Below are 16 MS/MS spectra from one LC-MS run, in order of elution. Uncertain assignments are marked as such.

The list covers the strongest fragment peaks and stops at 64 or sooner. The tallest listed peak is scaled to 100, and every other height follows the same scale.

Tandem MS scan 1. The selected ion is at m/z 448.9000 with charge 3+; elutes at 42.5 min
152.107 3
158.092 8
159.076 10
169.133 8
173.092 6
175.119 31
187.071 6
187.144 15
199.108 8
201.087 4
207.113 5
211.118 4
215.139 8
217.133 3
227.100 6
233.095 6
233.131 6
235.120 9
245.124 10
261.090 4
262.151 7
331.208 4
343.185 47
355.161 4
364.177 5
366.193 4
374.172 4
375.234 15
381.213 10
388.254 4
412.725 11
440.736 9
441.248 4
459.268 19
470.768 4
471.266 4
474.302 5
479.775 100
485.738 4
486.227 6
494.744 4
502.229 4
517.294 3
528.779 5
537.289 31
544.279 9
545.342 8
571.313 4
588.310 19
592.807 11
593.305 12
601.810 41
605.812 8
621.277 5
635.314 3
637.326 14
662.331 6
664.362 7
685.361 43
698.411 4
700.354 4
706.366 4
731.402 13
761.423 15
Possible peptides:
1. AAEN(+0.98)ARGEAVISR, probability 99%
Mods: deamidation on N4; Elemental formula: C54H93N19O21; Protein match: 30S ribosomal protein S1 (rpsA, Q5LVA0); Protein positions: 78-90; Stretches of unproven order: A5-R6, G7-E8
Peak annotations: 479.775 [y9²⁺] | 601.810 [y11²⁺] | 537.289 [y10²⁺] | 175.119 [y1] | 375.234 [y3] | 637.326 [y12²⁺] | 731.402 [y7] | 593.305 [y11-H2O²⁺ iso1] | 592.807 [y11-H2O²⁺] | 159.076 [internal N(+0.98)A-CO] | 245.124 [y2-NH3] | 158.092 [y1-NH3] | 545.342 [y5] | 262.151 [y2] | 173.092 [internal AE-CO] | 187.071 [internal N(+0.98)A] | 528.779 [y10-NH3²⁺] | 474.302 [y4] | 471.266 [y9-NH3²⁺] | 201.087 [internal AE] | 470.768 [y9-H2O²⁺]

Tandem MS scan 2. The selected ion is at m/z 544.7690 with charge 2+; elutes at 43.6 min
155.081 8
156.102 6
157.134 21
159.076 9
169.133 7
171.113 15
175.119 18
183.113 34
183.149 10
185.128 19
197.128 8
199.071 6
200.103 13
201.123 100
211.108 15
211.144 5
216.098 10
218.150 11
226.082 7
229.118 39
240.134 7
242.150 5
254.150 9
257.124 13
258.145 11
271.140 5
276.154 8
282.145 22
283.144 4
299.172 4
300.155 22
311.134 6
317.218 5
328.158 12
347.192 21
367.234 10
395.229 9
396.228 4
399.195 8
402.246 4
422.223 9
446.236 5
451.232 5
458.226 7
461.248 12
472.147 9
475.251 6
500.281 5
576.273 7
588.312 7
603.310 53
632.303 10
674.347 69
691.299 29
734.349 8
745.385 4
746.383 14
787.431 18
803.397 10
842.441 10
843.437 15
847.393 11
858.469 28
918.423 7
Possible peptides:
1. NEPLADEAAR at M+3, probability 85%
Mods: none; Elemental formula: C44H72N14O18; Protein match: Glycolate oxidase iron-sulfur subunit (glcF, Q5LMT2); Protein positions: 280-289; Stretches of unproven order: N1-E2, A5-D6, E7-A9
Peak annotations: 175.119 [y1] | 746.383 [y7 iso1] | 842.441 [y8] | 632.303 [y6] | 216.098 [a2] | 226.082 [b2-H2O] | 446.236 [y4] | 745.385 [y7]

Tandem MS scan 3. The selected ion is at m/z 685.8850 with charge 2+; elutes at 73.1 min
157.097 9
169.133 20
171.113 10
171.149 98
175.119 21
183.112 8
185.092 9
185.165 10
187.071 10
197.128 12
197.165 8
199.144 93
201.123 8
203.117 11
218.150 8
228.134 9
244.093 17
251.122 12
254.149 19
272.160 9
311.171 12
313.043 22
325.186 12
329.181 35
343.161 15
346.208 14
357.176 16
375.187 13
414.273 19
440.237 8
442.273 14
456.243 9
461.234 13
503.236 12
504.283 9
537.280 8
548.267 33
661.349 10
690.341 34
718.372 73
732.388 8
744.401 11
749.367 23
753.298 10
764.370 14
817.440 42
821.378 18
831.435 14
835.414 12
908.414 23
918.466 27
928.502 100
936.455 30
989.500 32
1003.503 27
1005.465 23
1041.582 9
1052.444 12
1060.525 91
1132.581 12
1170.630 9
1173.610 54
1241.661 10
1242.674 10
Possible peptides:
1. KAEIPVQLAGGMR at M+1, probability 99%
Mods: none; Elemental formula: C59H104N18O17S; Protein match: 1-(5-phosphoribosyl)-5-[(5-phosphoribosylamino)methylideneamino] imidazole-4-carboxamide isomerase 2 (hisA2, Q5LR59); Protein positions: 71-83; Stretches of unproven order: Q7-M12
Peak annotations: 928.502 [y9] | 329.181 [b3] | 175.119 [y1] | 414.273 [a4] | 831.435 [y8] | 442.273 [b4] | 311.171 [b3-H2O] | 1242.674 [y12 iso1] | 1241.661 [y12] | 456.243 [y9-NH3²⁺] | 1170.630 [y11] | 1041.582 [y10] | 183.112 [b2-NH3] | 732.388 [y7]

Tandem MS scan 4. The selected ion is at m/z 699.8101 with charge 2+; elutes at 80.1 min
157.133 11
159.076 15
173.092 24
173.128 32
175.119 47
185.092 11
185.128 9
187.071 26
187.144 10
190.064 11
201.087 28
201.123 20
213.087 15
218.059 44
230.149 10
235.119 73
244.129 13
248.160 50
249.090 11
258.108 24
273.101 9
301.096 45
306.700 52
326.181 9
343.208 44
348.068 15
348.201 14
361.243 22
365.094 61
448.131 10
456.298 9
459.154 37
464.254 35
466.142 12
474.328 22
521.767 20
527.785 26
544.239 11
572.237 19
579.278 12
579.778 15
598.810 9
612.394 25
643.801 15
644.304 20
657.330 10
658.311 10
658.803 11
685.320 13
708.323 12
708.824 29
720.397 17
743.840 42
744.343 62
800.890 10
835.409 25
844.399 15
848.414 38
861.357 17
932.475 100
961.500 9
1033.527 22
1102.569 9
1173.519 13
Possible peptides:
1. C(+57.02)GM(+15.99)TPDMDLLTK at M+1, probability 99%
Mods: carbamidomethylation on C1 and oxidation on M3; Elemental formula: C56H96N14O21S3; Protein match: DUF2853 family protein (SPO3859, Q5LLR2); Protein positions: 19-30; Stretches of unproven order: C1-G2, P5-D6, M7-D8, T11-K12
Peak annotations: 932.475 [y8] | 365.094 [b3] | 248.160 [y2] | 301.096 [b3-CH4SO] | 218.059 [b2] | 459.154 [internal PDMD] | 1033.527 [y9] | 361.243 [y3] | 474.328 [y4] | 572.237 [internal PDMDL] | 720.397 [y6] | 685.320 [internal PDMDLL] | 466.142 [b4] | 190.064 [a2] | 230.149 [y2-H2O] | 448.131 [b4-H2O]

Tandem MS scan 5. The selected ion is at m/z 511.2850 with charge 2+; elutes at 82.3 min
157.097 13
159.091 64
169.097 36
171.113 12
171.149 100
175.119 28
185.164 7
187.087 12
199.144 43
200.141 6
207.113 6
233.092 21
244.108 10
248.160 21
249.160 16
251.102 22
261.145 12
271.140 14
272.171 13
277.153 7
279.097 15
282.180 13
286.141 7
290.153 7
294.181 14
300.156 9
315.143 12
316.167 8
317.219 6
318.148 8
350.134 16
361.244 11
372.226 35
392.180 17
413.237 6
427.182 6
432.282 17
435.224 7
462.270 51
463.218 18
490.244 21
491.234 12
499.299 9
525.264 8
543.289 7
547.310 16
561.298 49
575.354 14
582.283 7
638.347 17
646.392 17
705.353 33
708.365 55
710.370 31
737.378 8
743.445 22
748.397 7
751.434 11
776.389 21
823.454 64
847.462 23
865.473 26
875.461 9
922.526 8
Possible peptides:
1. GVNILADAVK with a sodium ion in place of a proton (+21.982 Da); the site is not settled, probability 40%
Peak annotations: 705.353 [b7] | 865.473 [y8] | 847.462 [y8-H2O] | 776.389 [b8] | 638.347 [y6] | 271.140 [b3] | 157.097 [b2] | 751.434 [y7] | 875.461 [b9] | 525.264 [y5] | 748.397 [a8] | 317.219 [y3]

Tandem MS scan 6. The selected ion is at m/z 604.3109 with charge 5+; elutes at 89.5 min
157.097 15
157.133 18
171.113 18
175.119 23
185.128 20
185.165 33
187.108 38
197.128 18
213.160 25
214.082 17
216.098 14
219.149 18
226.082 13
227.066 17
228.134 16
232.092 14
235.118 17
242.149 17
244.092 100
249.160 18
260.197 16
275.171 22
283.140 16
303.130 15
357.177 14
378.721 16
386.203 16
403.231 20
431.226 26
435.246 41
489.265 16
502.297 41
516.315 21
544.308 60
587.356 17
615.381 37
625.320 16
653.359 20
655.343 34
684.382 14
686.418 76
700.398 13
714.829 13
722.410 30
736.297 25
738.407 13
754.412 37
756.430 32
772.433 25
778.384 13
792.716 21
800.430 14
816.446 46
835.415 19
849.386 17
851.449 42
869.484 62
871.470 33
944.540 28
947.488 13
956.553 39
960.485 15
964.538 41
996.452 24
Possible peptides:
1. ALGVNAAYLNSTLEADEQARINDALQAGK at M+1, probability 35%
2. KSSGALVGLYQDGKTEMAPHMPTSEAALK, probability 15%
3. ALGVNAAYLN(+0.98)STLEADEQARINDALQAGK, probability 10%
4. ALGVN(+0.98)AAYLNSTLEADEQARINDALQAGK, probability 10%
Peak annotations (best match): 187.108 [y2-NH3] | 275.171 [y3] | 516.315 [y5] | 185.128 [b2] | 403.231 [y4] | 157.133 [a2] | 587.356 [y6] | 242.149 [b3] | 386.203 [y4-NH3]

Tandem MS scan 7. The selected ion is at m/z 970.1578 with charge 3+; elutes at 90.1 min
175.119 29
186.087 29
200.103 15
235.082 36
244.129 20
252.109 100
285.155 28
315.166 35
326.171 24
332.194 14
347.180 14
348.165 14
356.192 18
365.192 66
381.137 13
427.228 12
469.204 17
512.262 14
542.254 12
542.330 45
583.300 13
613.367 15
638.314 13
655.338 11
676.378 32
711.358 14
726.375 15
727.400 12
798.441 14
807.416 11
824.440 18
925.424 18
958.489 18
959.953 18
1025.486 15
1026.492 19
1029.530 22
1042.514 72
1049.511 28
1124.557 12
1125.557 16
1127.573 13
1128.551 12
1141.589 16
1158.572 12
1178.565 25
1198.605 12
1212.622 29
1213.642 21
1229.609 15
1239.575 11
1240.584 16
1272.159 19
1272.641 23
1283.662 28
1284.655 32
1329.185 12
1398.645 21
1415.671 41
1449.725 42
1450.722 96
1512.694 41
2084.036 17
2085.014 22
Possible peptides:
1. NHLFAAGIPVENTKGEAEAGQEELNIR at M+1, probability 99%
Mods: none; Elemental formula: C125H199N37O43; Protein match: Gamma-glutamylisopropylamide synthetase, putative (SPO2607, Q5LQ88); Protein positions: 188-214; Stretches of unproven order: N1-H2, P9-K14, G15-E16, G20-I26
Peak annotations: 252.109 [b2] | 1042.514 [y19²⁺] | 365.192 [b3] | 1415.671 [y13] | 235.082 [b2-NH3] | 315.166 [internal KGE] | 175.119 [y1] | 326.171 [internal PVE] | 1029.530 [y9] | 1398.645 [y13-NH3] | 824.440 [b8] | 958.489 [y8] | 2084.036 [y19] | 200.103 [internal AAG] | 1229.609 [y11] | 711.358 [b7] | 512.262 [b4] | 347.180 [b3-H2O] | 332.194 [internal LFA] | 348.165 [b3-NH3] | 1127.573 [y21²⁺] | 583.300 [b5] | 1198.605 [y23²⁺] | 1158.572 [y10] | 807.416 [b8-NH3]

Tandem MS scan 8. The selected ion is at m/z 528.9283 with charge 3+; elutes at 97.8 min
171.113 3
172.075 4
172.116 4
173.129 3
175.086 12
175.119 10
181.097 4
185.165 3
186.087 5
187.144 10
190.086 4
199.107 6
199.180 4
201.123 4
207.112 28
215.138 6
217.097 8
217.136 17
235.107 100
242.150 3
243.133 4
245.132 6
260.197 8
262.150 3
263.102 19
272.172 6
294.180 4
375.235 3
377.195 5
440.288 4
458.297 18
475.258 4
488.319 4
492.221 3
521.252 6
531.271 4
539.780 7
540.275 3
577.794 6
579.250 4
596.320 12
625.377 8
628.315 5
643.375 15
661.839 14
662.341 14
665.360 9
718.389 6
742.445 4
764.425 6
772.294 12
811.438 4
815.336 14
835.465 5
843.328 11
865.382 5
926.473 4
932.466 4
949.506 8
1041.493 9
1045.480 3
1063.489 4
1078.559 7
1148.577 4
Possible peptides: no reliable match

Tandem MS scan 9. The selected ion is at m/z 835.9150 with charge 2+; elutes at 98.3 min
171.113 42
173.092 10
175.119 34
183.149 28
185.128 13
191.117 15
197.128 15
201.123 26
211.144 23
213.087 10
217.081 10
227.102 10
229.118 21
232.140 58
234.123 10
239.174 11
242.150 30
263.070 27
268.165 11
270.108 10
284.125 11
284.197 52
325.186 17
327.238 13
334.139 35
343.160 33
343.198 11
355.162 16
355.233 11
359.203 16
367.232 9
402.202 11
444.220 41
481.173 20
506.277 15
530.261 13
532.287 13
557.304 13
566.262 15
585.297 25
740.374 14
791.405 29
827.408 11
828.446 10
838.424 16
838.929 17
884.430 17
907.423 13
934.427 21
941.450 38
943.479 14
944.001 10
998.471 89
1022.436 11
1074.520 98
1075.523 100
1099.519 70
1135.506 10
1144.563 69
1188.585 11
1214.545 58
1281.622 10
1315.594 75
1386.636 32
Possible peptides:
1. IGLATDTGGGSSFSMLR at M+1, probability 99%
Mods: none; Elemental formula: C70H116N20O25S; Protein match: Guanine deaminase (SPO2956, Q5LP92); Protein positions: 314-330; Stretches of unproven order: I1-G2, S12-F13, S14-L16
Peak annotations: 998.471 [y10] | 1315.594 [y13] | 1099.519 [y11] | 1214.545 [y12] | 284.197 [b3] | 171.113 [b2] | 941.450 [y9] | 175.119 [y1] | 1386.636 [y14] | 242.150 [internal GLA] | 884.430 [y8] | 506.277 [y4] | 740.374 [y6] | 327.238 [a4] | 355.233 [b4] | 343.198 [internal GLAT] | 827.408 [y7]

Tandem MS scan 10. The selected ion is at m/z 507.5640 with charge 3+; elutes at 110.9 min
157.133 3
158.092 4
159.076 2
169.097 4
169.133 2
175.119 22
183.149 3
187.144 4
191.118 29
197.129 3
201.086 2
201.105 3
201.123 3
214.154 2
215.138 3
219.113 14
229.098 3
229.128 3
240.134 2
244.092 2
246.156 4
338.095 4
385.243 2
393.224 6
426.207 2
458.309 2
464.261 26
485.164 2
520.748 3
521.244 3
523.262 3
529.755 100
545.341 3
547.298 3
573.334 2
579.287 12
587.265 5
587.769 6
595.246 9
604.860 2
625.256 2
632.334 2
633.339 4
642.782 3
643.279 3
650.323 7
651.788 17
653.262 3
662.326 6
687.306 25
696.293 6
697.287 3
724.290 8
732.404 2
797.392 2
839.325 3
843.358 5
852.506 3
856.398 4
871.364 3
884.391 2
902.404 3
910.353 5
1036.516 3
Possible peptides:
1. FAEDPAAFADAFAR, carrying a sodium ion in place of a proton (+21.982 Da) at an undetermined site, probability 90%
Protein match: Catalase-peroxidase (katG, Q5LLG6); Protein positions: 395-408
Peak annotations: 191.118 [a2] | 464.261 [y4] | 687.306 [y13²⁺] | 175.119 [y1] | 651.788 [y12²⁺] | 219.113 [b2] | 579.287 [y5] | 724.290 [b7] | 650.323 [y6] | 696.293 [a7] | 587.769 [y11²⁺ iso1] | 393.224 [y3] | 587.265 [y11²⁺] | 843.358 [a8] | 246.156 [y2] | 338.095 [internal AED(+21.98)] | 169.097 [internal PA] | 158.092 [y1-NH3] | 1036.516 [y10] | 871.364 [b8] | 643.279 [y12-NH3²⁺] | 229.128 [y2-NH3] | 642.782 [y12-H2O²⁺] | 485.164 [b4] | 201.086 [internal AE] | 240.134 [internal PAA] | 797.392 [y7] | 426.207 [y8-NH3²⁺]

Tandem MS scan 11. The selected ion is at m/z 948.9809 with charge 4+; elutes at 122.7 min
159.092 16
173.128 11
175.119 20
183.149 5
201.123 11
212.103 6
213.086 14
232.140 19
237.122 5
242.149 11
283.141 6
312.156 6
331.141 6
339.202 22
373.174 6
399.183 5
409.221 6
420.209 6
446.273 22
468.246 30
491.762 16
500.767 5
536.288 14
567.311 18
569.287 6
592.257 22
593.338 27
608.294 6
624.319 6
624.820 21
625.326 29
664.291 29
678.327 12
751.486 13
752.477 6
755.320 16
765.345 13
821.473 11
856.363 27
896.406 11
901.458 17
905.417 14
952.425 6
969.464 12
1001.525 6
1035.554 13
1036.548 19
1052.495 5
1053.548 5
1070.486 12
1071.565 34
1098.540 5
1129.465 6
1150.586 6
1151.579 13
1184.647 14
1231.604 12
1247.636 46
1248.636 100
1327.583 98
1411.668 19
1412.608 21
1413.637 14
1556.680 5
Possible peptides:
1. SLGLKGDETVAISGLDTIQPLQEVPC(+57.02)TITYGDGSEK at M+1, probability 85%
Mods: carbamidomethylation on C26; Elemental formula: C163H267N41O60S; Protein match: Aconitate hydratase (acnA, Q5LR20); Protein positions: 827-862; Stretches of unproven order: S1-L2, G3-T9, S13-V24, P25-C26, T27-I28, G31-D32, G33-K36
Peak annotations: 1327.583 [y12] | 1071.565 [b11] | 468.246 [internal PLQE] | 664.291 [y12²⁺] | 856.363 [y8] | 592.257 [y6] | 339.202 [internal IQP] | 567.311 [internal PLQEV] | 901.458 [b9] | 491.762 [b10-H2O²⁺] | 755.320 [y7] | 536.288 [b11²⁺] | 1184.647 [b12] | 1070.486 [y10] | 201.123 [b2] | 173.128 [a2] | 373.174 [internal SGLD] | 420.209 [y4] | 952.425 [y9-NH3] | 1053.548 [b11-H2O] | 1052.495 [y10-H2O] | 500.767 [b10²⁺]

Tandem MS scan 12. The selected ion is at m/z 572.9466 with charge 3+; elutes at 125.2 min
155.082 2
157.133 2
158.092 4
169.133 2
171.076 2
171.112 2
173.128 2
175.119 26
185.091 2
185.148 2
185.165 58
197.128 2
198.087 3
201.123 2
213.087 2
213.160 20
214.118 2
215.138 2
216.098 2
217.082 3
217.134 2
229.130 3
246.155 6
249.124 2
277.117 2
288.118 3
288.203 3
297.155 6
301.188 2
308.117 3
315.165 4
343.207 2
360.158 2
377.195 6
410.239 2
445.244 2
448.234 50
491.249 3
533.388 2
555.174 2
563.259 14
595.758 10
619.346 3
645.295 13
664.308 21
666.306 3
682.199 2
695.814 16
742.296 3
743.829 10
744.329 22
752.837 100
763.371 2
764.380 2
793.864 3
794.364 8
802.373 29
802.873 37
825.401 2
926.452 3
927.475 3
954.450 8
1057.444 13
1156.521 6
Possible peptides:
1. IVNTVFEEVTDAMAR with a sodium ion in place of a proton (+21.982 Da); the site is not settled, probability 90%
Protein match: Integration host factor subunit beta (ihfB, Q5LV98); Protein positions: 25-39
Peak annotations: 752.837 [y13²⁺] | 185.165 [a2] | 448.234 [y4] | 802.873 [y14²⁺ iso1] | 802.373 [y14²⁺] | 175.119 [y1] | 744.329 [y13-NH3²⁺] | 664.308 [y6] | 213.160 [b2] | 695.814 [y12²⁺] | 563.259 [y5] | 645.295 [y11²⁺] | 743.829 [y13-H2O²⁺] | 595.758 [y10²⁺] | 954.450 [b8] | 377.195 [y3] | 246.155 [y2] | 297.155 [internal VNT-H2O] | 315.165 [internal VNT] | 158.092 [y1-NH3] | 793.864 [y14-NH3²⁺] | 198.087 [internal NT-H2O] | 229.130 [y2-NH3] | 926.452 [a8] | 217.082 [internal TD] | 288.118 [internal TDA] | 201.123 [internal TV] | 214.118 [internal VN] | 825.401 [b7] | 763.371 [y7] | 216.098 [internal NT] | 173.128 [internal TV-CO] | 410.239 [b4-H2O]

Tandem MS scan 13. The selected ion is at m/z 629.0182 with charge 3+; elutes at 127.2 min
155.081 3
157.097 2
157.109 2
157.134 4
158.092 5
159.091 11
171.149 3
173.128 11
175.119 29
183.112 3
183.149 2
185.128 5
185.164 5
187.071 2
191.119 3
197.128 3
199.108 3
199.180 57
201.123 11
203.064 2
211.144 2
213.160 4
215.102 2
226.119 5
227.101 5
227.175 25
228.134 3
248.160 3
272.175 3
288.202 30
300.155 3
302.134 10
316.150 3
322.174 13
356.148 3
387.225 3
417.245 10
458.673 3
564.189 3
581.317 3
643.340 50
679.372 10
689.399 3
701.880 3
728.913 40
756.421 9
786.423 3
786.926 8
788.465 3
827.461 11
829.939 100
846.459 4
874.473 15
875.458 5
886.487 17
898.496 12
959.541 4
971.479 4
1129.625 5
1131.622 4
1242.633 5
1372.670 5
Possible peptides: not identified

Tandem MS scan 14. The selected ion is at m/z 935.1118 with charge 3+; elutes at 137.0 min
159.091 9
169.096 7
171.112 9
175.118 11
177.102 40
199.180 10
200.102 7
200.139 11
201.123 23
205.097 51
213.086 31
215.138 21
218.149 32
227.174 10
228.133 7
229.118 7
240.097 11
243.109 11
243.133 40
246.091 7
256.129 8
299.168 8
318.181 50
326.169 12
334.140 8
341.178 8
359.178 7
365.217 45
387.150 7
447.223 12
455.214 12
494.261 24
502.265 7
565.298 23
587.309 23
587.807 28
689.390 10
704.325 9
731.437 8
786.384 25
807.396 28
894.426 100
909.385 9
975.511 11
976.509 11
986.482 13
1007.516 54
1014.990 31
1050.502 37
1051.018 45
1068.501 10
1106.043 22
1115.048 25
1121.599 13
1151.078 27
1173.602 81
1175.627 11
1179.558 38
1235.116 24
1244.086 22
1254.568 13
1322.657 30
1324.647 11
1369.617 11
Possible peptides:
1. GFIEEQAGGTLENLSDILSNQAEFAK and a sodium ion in place of a proton (+21.982 Da), position not fixed by the fragments, probability 90%
Protein match: Cobaltochelatase subunit CobT (SPO2855, Q5LPJ3); Protein positions: 172-197
Peak annotations: 894.426 [y8] | 1007.516 [y9] | 205.097 [b2] | 318.181 [b3] | 365.217 [y3] | 243.133 [internal IE] | 177.102 [a2] | 1050.502 [y20²⁺] | 218.149 [y2] | 1014.990 [y19²⁺] | 1322.657 [y12] | 807.396 [y7] | 494.261 [y4] | 201.123 [y2-NH3] | 565.298 [y5] | 215.138 [internal TL] | 986.482 [y18²⁺] | 1254.568 [b12] | 447.223 [b4] | 200.139 [y2-H2O] | 243.109 [internal NQ] | 199.180 [internal IL-CO] | 227.174 [internal IL] | 704.325 [b6] | 228.133 [internal NL] | 387.150 [internal EEQ] | 200.102 [internal QA] | 229.118 [internal DI]

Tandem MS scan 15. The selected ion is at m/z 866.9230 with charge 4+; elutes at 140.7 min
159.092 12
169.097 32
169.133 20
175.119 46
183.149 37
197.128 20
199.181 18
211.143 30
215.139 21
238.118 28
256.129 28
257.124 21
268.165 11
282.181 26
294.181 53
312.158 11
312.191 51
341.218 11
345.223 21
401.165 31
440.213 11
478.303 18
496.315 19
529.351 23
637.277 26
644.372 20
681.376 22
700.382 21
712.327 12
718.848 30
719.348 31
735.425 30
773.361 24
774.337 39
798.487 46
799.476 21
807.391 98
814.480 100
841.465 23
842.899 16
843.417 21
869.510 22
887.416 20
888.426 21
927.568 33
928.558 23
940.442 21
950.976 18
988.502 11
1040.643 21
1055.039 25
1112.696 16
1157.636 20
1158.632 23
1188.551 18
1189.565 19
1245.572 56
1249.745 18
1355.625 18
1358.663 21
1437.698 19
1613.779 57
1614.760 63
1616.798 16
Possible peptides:
1. SPDTPVDQVM(+15.99)TPAPLTLAPSAIGSDVLHAMMER at M+1, probability 45%
2. SPDTPVDQ(+0.98)VM(+15.99)TPAPLTLAPSAIGSDVLHAMMER, probability 40%
A deamidated peptide is hard to tell from a heavier isotope of the unmodified one.
Protein match: Nucleotidyltransferase/CBS/cyclic nucleotide-binding domain protein (SPO1809, Q5LSF9); Protein positions: 203-235
Peak annotations (best match): 807.391 [y15²⁺] | 1613.779 [y15] | 1245.572 [y11] | 294.181 [internal PLT-H2O] | 312.191 [internal PLT] | 175.119 [y1] | 774.337 [y6] | 401.165 [b4] | 238.118 [internal APS-H2O] | 256.129 [internal APS] | 282.181 [internal APL] | 637.277 [y5] | 1055.039 [y20²⁺] | 1358.663 [y12] | 888.426 [y7 iso1] | 887.416 [y7] | 496.315 [internal PLTLA] | 1355.625 [b13] | 1188.551 [y10] | 842.899 [y16²⁺] | 712.327 [b7] | 312.158 [internal PVD] | 440.213 [internal PVDQ]

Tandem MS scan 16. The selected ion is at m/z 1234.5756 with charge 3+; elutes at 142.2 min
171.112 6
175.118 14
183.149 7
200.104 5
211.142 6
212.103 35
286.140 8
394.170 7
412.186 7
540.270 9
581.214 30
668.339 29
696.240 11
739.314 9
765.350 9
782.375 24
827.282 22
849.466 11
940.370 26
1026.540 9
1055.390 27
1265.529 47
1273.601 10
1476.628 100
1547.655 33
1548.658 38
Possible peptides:
1. AGNPATGVNPFALVNC(+57.02)ADLGDVAPNPIDIMDC(+57.02)MDR at M+1, probability 85%
2. AGNPATGVNPFALVN(+0.98)C(+57.02)ADLGDVAPNPIDIMDC(+57.02)MDR, probability 5%
A deamidated peptide is hard to tell from a heavier isotope of the unmodified one.
Mods: carbamidomethylation on C16 and carbamidomethylation on C32; Elemental formula: C155H246N44O53S4; Protein match: Agmatinase (speB-4, Q5LKZ4); Protein positions: 77-111; Stretches of unproven order: A1-V8, P10-V22, P24-N25, P26-I27, C32-D34
Peak annotations (best match): 1476.628 [y12] | 1265.529 [y10] | 1548.658 [y13 iso1] | 212.103 [internal NP] | 1547.655 [y13] | 581.214 [y4] | 668.339 [b8] | 1055.390 [y8] | 940.370 [y7] | 782.375 [b9] | 827.282 [y6] | 175.118 [y1] | 696.240 [y5] | 765.350 [b9-NH3] | 286.140 [internal DLG] | 394.170 [b5-NH3] | 183.149 [internal PI-CO] | 211.142 [internal PI] | 171.112 [internal LG]

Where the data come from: The study's record names Alteromonas macleodii and Ruegeria pomeroyi DSS-3. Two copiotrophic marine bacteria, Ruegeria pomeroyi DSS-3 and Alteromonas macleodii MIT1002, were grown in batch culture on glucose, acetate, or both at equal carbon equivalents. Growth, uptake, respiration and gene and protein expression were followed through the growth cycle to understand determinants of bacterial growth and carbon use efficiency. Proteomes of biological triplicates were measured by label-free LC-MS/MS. Conditions of this sample: strain: DSS-3; material: cells; medium: acetate. The protease here was trypsin. Analysis was carried out on Orbitrap Fusion.